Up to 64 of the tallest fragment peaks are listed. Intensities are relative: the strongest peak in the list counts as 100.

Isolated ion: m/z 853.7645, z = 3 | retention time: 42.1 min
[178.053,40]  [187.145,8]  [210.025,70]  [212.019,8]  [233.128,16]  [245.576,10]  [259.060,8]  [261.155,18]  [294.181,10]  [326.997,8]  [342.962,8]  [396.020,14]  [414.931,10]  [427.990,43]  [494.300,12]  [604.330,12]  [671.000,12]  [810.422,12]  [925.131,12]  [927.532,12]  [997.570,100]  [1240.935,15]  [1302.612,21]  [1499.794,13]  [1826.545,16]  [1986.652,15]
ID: LEELRTLAAPYAEEYKEQMFK (60%)
Measured neutral mass: 2558.272 Da
Peak identities: y2 294.181, y6 810.422, b9 997.570, y10 1302.612

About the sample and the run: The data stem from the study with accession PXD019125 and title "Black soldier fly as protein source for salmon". Sample species: Salmo salar. Experimental condition: material: skin mucus; time: 7 weeks of feeding. Digested with trypsin. Setup: Q Exactive, HCD.